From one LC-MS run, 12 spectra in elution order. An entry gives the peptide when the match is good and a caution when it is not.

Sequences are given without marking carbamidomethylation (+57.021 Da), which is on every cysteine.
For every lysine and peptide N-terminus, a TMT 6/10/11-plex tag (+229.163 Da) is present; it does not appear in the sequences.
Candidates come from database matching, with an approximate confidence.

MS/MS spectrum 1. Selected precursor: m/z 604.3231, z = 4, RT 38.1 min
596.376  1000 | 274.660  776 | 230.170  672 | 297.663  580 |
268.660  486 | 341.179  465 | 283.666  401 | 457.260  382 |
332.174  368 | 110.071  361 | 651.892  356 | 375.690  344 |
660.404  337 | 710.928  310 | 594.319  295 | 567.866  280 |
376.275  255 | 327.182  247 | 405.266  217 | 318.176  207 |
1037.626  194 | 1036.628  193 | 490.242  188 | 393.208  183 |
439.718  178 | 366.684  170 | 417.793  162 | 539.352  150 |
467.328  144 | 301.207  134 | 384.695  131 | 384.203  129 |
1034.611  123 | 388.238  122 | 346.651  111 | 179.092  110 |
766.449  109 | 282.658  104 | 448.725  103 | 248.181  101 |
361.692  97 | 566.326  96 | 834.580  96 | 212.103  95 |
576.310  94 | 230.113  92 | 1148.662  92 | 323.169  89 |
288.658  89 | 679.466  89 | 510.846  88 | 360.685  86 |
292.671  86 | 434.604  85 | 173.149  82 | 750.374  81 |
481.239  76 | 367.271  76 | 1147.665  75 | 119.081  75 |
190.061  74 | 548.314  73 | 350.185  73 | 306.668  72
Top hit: ASS(ph)HSSQTQGGGSVTKK
Estimated confidence: favoured
Other candidates: ASSHS(ph)SQTQGGGSVTKK (outside chance)
These differ only in where the modification sits.
Protein: Prelamin-A/C (LMNA, P02545)
Species: Homo sapiens
Ions assigned, taking the likeliest candidate: 110.071 = imm. H; 212.103 = internal QT-18; 230.113 = internal QT; 230.170 = tag ion; 297.663 = b4-98^2; 301.207 = b1; 341.179 = b5-98^2; 346.651 = b4^2; 367.271 = y2^2; 376.275 = y1; 384.695 = b6-98^2; 388.238 = b2; 417.793 = y3^2; 448.725 = b7-98^2; 457.260 = b3-98; 467.328 = y4^2; 510.846 = y5^2; 539.352 = y6^2; 567.866 = y7^2; 594.319 = b4-98; 596.376 = y8^2; 651.892 = y9-17^2; 660.404 = y9^2; 710.928 = y10^2; 766.449 = y11-17^2; 834.580 = y3

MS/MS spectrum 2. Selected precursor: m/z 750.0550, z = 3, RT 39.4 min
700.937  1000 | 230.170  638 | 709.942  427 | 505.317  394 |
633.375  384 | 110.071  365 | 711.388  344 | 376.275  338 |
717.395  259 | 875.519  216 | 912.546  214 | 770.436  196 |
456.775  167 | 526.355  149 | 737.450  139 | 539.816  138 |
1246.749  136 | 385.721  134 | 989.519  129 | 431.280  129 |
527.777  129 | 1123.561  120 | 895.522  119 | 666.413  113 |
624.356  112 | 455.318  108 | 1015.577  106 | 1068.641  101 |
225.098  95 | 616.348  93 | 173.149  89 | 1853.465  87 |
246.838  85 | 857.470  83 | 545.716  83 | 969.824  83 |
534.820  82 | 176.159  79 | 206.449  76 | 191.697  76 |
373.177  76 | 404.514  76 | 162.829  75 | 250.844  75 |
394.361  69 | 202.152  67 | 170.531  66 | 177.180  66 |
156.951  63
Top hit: SRPLATGPS(ph)SQSHQEK
Estimated confidence: favoured
Other candidates: SRPLATGPSS(ph)QSHQEK (outside chance)
These differ only in where the modification sits.
Protein: BRCA1-A complex subunit RAP80 (UIMC1, Q96RL1)
Species: Homo sapiens
Ions assigned, taking the likeliest candidate: 110.071 = imm. H; 230.170 = tag ion; 376.275 = y1; 385.721 = y4^2; 456.775 = b7^2; 505.317 = y2; 527.777 = y7-18^2; 539.816 = b9-98^2; 616.348 = y3-17; 633.375 = y3; 666.413 = b4-17; 717.395 = parent-98^3; 737.450 = b5-17; 770.436 = y4; 857.470 = y5; 895.522 = b7-17; 912.546 = b7

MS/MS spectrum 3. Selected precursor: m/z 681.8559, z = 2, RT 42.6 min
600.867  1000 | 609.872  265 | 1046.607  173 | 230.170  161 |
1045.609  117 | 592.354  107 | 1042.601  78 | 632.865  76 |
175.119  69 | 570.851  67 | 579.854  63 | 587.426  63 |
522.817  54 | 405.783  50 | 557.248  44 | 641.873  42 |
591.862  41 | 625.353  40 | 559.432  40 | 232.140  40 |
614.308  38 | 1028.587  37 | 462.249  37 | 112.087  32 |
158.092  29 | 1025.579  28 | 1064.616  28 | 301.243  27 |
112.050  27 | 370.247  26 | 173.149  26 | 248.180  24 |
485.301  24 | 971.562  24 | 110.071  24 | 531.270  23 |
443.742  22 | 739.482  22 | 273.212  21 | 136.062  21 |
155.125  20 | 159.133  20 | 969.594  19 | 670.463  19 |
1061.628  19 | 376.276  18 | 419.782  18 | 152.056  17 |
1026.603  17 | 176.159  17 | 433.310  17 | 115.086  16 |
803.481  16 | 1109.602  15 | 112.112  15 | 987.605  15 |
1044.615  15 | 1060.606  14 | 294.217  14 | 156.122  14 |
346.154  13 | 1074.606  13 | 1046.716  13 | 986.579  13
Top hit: KM(ox)S(ph)VMGR
Estimated confidence: probable
Protein: Pogo transposable element with ZNF domain (POGZ, Q7Z3K3)
Species: Homo sapiens
Ions assigned: 112.087 = imm. R-17; 158.092 = y1-17; 175.119 = y1; 230.170 = tag ion; 232.140 = y2; 346.154 = y3-17; 462.249 = y4; 531.270 = y5-98; 559.432 = a1; 587.426 = b1; 632.865 = parent-98^2; 670.463 = b2-64; 803.481 = b3-98

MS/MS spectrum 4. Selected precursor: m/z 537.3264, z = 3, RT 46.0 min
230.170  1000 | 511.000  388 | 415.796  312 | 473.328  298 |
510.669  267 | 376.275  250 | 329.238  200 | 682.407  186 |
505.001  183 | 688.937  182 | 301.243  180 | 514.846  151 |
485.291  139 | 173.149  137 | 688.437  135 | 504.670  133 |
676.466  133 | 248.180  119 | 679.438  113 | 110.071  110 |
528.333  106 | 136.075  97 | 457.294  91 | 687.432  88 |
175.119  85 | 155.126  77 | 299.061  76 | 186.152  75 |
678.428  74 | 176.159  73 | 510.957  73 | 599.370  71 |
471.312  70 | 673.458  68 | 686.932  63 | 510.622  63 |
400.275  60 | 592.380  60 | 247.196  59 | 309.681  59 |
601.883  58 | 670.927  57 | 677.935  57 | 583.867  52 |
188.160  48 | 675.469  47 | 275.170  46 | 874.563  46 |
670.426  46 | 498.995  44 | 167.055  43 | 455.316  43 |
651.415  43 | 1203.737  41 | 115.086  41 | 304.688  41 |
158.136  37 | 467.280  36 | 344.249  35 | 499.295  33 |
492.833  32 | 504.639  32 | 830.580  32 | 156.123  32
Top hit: VAGAAT(ph)PKK
Estimated confidence: secure
Protein: Histone H1.3 (H1-3, P16402)
Species: Homo sapiens
Ions assigned: 230.170 = tag ion; 301.243 = a1; 329.238 = b1; 376.275 = y1; 400.275 = b2; 415.796 = y3^2; 457.294 = b3; 492.833 = y5-98^2; 504.670 = parent-98^3; 505.001 = parent-98^3 13C; 528.333 = b4; 592.380 = y8-98^2; 599.370 = b5; 682.407 = b6-98; 830.580 = y3

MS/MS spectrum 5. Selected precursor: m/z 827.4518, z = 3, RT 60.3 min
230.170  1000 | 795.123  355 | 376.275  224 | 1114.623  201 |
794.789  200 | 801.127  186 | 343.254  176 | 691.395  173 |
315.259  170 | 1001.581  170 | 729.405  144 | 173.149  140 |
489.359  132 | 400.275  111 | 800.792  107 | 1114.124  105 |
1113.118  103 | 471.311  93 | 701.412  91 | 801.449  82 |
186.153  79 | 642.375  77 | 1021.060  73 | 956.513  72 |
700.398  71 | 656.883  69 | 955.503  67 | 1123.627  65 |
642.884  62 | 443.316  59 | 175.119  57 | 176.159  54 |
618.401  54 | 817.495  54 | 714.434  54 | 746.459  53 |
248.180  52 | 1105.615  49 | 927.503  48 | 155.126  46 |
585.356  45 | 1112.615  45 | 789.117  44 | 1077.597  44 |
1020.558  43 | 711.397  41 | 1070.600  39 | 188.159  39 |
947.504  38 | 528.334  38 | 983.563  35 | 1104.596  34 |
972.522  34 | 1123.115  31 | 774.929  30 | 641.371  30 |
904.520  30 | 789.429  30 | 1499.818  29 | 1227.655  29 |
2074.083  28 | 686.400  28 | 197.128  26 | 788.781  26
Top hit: LGAGGGSPEKS(ph)PSAQELK
Estimated confidence: secure
Protein: E3 ubiquitin-protein ligase CHIP (STUB1, Q9UNE7)
Species: Homo sapiens
Ions assigned: 230.170 = tag ion; 315.259 = a1; 343.254 = b1; 376.275 = y1; 400.275 = b2; 443.316 = a3; 471.311 = b3; 489.359 = y2; 528.334 = b4; 585.356 = b5; 618.401 = y3; 642.375 = b6; 656.883 = b10^2; 691.395 = b11-98^2; 701.412 = a7; 711.397 = b7-18; 714.434 = y9-98^2; 729.405 = b7; 746.459 = y4; 794.789 = parent-98^3; 795.123 = parent-98^3 13C; 817.495 = y5; 904.520 = y6; 927.503 = a9; 947.504 = b16-98^2; 955.503 = b9; 956.513 = b9 13C; 983.563 = y7-18; 1001.581 = y7; 1020.558 = y17-98^2; 1021.060 = y17-98^2 13C; 1070.600 = y8-98

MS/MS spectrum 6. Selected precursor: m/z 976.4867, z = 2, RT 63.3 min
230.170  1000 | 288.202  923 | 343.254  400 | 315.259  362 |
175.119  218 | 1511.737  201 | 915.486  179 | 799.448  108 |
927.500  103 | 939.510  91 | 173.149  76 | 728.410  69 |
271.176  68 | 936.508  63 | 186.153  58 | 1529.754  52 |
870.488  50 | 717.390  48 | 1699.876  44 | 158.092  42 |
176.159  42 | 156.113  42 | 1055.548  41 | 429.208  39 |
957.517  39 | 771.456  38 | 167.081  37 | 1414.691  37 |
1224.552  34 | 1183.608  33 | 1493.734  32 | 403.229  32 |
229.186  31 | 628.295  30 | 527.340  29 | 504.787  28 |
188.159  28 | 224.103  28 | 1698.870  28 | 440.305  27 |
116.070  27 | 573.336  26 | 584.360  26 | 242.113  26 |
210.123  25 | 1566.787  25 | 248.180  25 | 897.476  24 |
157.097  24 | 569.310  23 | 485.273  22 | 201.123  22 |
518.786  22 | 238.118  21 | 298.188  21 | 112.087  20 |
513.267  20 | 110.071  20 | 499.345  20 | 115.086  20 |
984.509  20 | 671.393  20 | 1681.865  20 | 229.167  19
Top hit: LPSGSGAAS(ph)PTGSAVDIR
Estimated confidence: secure
Protein: Neuroblast differentiation-associated protein AHNAK (AHNAK, Q09666)
Species: Homo sapiens
Ions assigned: 112.087 = imm. R-17; 158.092 = y1-17; 175.119 = y1; 224.103 = internal PSG-18; 230.170 = tag ion; 242.113 = internal PSG; 271.176 = y2-17; 288.202 = y2; 315.259 = a1; 343.254 = b1; 403.229 = y3; 440.305 = b2; 485.273 = y4-17; 499.345 = a3; 513.267 = internal PTGSAV; 527.340 = b3; 573.336 = y5; 584.360 = b4; 671.393 = b5; 717.390 = y7; 728.410 = b6; 771.456 = a7; 799.448 = b7; 870.488 = b8; 897.476 = y9-18; 915.486 = y9; 927.500 = parent-98^2; 939.510 = b9-98; 984.509 = y10-98; 1055.548 = y11-98; 1183.608 = y13-98; 1224.552 = y12; 1414.691 = y16-98; 1511.737 = y17-98; 1566.787 = b16-98

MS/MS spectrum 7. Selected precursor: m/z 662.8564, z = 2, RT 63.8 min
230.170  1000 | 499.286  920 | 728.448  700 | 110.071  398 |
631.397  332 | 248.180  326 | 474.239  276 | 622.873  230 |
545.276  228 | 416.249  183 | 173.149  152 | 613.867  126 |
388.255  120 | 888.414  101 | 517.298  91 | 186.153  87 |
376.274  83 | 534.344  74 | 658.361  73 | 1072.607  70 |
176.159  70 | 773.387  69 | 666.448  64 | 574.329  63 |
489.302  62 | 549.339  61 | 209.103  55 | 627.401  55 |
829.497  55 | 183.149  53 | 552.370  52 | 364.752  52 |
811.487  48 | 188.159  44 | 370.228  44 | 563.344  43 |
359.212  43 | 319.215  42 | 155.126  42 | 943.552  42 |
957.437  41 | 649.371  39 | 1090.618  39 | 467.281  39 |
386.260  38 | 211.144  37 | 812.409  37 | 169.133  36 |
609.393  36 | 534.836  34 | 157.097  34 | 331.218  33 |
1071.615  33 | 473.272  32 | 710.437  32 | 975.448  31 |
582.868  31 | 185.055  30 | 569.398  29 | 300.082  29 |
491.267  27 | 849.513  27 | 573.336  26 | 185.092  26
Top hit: WT(ph)PPKGT
Estimated confidence: secure
Protein: Histone acetyltransferase KAT7 (KAT7, O95251)
Species: Homo sapiens
Ions assigned: 230.170 = tag ion; 388.255 = a1; 416.249 = b1; 499.286 = b2-98; 534.344 = y3; 552.370 = internal PPK; 609.393 = internal PPKG; 613.867 = parent-98^2; 631.397 = y4; 710.437 = y5-18; 728.448 = y5; 811.487 = y6-98

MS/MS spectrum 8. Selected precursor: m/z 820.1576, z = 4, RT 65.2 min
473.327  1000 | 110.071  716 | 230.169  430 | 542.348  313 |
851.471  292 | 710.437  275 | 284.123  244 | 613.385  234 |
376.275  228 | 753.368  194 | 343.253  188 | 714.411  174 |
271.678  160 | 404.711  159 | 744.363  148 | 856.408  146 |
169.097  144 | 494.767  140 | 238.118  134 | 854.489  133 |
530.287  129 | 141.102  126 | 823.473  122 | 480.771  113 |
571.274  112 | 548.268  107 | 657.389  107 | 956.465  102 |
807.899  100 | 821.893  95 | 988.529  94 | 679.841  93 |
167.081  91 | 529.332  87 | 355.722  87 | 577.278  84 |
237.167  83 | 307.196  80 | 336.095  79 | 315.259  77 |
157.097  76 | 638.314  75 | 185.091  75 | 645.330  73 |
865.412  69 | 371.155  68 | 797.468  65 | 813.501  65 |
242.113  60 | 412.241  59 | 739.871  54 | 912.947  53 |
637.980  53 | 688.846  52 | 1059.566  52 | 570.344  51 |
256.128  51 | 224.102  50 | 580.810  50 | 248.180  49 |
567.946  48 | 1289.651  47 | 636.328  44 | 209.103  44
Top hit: LWQGHHATESEHSLSPADLGSPAS(ph)PK
Estimated confidence: secure
Protein: NGFI-A-binding protein 1 (NAB1, Q13506)
Species: Homo sapiens
Ions assigned: 110.071 = imm. H; 141.102 = internal PA-28; 157.097 = internal SP-28; 167.081 = internal SP-18; 169.097 = internal PA; 185.091 = internal SP; 209.103 = internal HA; 224.102 = internal GSP-18; 230.169 = tag ion; 237.167 = y2^2; 238.118 = internal SPA-18; 242.113 = internal GSP; 256.128 = internal SPA; 271.678 = y3-98^2; 284.123 = internal PAD; 307.196 = y4-98^2; 315.259 = a1; 336.095 = internal PAS(ph); 343.253 = b1; 355.722 = y5-98^2; 371.155 = internal SPAD; 376.275 = y1; 404.711 = y5^2; 473.327 = y2; 494.767 = b6^2; 529.332 = b2; 530.287 = b7^2; 542.348 = y3-98; 548.268 = b12^3; 577.278 = b13^3; 580.810 = b8^2; 613.385 = y4-98; 636.328 = b9-18^2; 645.330 = b9^2; 657.389 = b3; 679.841 = b10-18^2; 688.846 = b10^2; 710.437 = y5-98; 714.411 = b4; 744.363 = b11-18^2; 753.368 = b11^2; 797.468 = y6-98; 821.893 = b12^2; 823.473 = a5; 851.471 = b5; 854.489 = y7-98; 865.412 = b13^2; 912.947 = b14-18^2; 956.465 = b15-18^2; 988.529 = b6; 1059.566 = b7; 1289.651 = b9

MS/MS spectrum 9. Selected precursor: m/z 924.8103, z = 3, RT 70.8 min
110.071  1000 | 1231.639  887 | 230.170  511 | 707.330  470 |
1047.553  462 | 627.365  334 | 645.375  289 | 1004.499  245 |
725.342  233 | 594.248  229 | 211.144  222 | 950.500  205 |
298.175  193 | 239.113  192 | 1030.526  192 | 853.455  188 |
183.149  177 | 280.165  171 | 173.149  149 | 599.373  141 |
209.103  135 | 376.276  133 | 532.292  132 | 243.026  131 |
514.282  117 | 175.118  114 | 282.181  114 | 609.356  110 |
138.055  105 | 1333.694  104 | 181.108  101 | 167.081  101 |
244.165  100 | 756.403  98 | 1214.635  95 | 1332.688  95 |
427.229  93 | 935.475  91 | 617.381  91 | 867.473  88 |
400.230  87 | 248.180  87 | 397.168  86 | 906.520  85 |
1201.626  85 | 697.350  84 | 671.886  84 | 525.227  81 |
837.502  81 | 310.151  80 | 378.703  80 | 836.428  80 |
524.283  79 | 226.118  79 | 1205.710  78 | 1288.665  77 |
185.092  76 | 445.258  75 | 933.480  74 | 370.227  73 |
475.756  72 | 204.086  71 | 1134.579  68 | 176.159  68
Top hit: S(ph)AGSIPLSPLAHTPSPPPPTASPQR
Estimated confidence: secure
Protein: Microtubule-associated serine/threonine-protein kinase 2 (MAST2, Q6P0Q8)
Species: Homo sapiens
Ions assigned: 110.071 = imm. H; 167.081 = internal SP-18; 175.118 = y1; 181.108 = internal AH-28; 183.149 = internal IP-28; 185.092 = internal SP; 209.103 = internal AH; 211.144 = internal IP; 226.118 = internal PQ; 230.170 = tag ion; 239.113 = internal HT; 280.165 = internal SIP-18; 282.181 = internal PLA; 298.175 = internal SIP; 310.151 = internal AHT; 370.227 = b2-98; 378.703 = y7^2; 397.168 = b1; 400.230 = y3; 427.229 = y8^2; 475.756 = y9^2; 514.282 = b4-98; 524.283 = y10^2; 525.227 = b3; 594.248 = b4-18; 627.365 = b5-98; 671.886 = b12-98^2; 697.350 = a5; 707.330 = b5-18; 725.342 = b5; 756.403 = y7; 836.428 = y8-17; 837.502 = b7-98; 853.455 = y8; 933.480 = y9-17; 935.475 = b7; 950.500 = y9; 1004.499 = b8-18; 1030.526 = y10-17; 1047.553 = y10; 1134.579 = y11; 1205.710 = b11-98; 1214.635 = b10-18; 1231.639 = y12; 1332.688 = y13; 1333.694 = y13 13C

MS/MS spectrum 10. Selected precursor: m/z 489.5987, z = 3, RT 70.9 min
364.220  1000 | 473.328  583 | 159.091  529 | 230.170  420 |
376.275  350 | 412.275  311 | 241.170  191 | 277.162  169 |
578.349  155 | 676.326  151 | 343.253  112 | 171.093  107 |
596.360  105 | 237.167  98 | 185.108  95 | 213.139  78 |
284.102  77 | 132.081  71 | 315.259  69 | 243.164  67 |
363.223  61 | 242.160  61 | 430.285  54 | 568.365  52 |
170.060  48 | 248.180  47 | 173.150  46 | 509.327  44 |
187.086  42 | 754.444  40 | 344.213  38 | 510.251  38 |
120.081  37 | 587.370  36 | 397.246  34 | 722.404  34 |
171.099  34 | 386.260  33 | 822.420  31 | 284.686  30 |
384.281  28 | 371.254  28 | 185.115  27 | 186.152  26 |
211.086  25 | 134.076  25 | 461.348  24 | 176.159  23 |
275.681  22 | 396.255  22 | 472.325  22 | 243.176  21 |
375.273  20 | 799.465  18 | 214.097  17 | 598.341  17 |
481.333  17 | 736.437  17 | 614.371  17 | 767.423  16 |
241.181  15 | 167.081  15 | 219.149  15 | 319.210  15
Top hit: LS(ph)PSWNPK
Estimated confidence: secure
Protein: Autophagy-related protein 2 homolog B (ATG2B, Q96BY7)
Species: Homo sapiens
Ions assigned: 159.091 = imm. W; 230.170 = tag ion; 237.167 = y2^2; 315.259 = a1; 343.253 = b1; 376.275 = y1; 412.275 = b2-98; 473.328 = y2; 509.327 = b3-98; 510.251 = b2; 587.370 = y3; 596.360 = b4-98; 676.326 = b4-18

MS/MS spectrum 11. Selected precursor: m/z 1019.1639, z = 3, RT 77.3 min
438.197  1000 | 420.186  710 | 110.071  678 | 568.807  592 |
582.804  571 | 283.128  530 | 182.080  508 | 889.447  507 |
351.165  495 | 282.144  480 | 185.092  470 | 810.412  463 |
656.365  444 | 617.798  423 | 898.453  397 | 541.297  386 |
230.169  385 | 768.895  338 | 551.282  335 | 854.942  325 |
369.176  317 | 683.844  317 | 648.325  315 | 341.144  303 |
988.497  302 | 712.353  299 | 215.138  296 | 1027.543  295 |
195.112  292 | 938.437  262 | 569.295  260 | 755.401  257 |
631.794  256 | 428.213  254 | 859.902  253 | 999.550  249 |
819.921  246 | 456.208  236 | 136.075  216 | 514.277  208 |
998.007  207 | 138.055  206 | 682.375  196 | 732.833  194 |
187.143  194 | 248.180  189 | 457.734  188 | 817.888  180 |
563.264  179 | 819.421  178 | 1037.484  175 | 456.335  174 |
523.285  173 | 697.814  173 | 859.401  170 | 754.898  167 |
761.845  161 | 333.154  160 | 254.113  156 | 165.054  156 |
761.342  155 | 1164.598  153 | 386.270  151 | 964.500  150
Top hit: RSNSS(ph)GNLHMAGLTASPTPPSSSIITY
Estimated confidence: uncertain
Other candidates: RSNS(ph)SGNLHMAGLTASPTPPSSSIITY (outside chance); RS(ph)NSSGNLHMAGLTASPTPPSSSIITY (outside chance)
These differ only in where the modification sits.
Protein: Serine/threonine-protein kinase tousled-like 1 (TLK1, Q9UKI8)
Species: Homo sapiens
Ions assigned, taking the likeliest candidate: 110.071 = imm. H; 136.075 = imm. Y; 182.080 = y1; 185.092 = internal SP; 187.143 = internal LT-28; 195.112 = internal PP; 215.138 = internal LT; 230.169 = tag ion; 282.144 = internal PPS; 283.128 = y2; 369.176 = internal PPSS; 386.270 = b1; 456.208 = internal PPSSS; 457.734 = b7-98^2; 514.277 = b8-98^2; 563.264 = b8^2; 569.295 = internal PPSSSI; 582.804 = b9-98^2; 631.794 = b9^2; 648.325 = b10-98^2; 656.365 = b4-18; 683.844 = b11-98^2; 712.353 = b12-98^2; 732.833 = b11^2; 761.342 = b12^2; 761.845 = b12^2 13C; 768.895 = b13-98^2; 817.888 = b13^2; 819.421 = b14-98^2; 819.921 = b14-98^2 13C; 854.942 = b15-98^2; 859.401 = b14-18^2; 859.902 = b14-17^2; 898.453 = b16-98^2; 938.437 = b16-18^2; 964.500 = y9; 1027.543 = b8-98; 1037.484 = b18-18^2; 1164.598 = b9-98

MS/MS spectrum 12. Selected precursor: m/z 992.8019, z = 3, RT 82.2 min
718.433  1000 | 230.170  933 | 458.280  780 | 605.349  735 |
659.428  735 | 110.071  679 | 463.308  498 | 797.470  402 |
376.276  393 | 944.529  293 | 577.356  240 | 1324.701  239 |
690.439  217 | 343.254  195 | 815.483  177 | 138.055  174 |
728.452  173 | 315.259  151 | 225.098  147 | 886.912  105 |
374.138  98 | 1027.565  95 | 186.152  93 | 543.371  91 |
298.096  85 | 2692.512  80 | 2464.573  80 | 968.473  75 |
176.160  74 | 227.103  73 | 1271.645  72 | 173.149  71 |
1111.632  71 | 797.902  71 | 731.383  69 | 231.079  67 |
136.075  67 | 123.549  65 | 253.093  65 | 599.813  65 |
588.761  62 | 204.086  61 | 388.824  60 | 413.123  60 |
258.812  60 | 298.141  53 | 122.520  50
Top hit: LDFLPEM(ox)M(ox)VDHCSLNSS(ph)PVSK
Estimated confidence: probable
Protein: Isoform 4 of CUGBP Elav-like family member 1 (CELF1, Q92879-4)
Species: Homo sapiens
Ions assigned: 110.071 = imm. H; 225.098 = internal DH-28; 227.103 = internal PE; 230.170 = tag ion; 253.093 = internal DH; 298.096 = internal HC; 315.259 = a1; 343.254 = b1; 374.138 = internal PEM(ox); 376.276 = y1; 413.123 = internal DHC; 458.280 = b2; 463.308 = y2; 577.356 = a3; 605.349 = b3; 659.428 = y4; 690.439 = a4; 718.433 = b4; 728.452 = y5-98; 797.470 = b5-18; 815.483 = b5; 944.529 = b6; 1027.565 = b7-64

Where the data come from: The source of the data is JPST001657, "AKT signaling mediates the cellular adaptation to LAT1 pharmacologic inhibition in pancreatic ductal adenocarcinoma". The biological material was derived from Homo sapiens. Proteolysis was carried out with trypsin. Measurements were performed with Q Exactive as the instrument.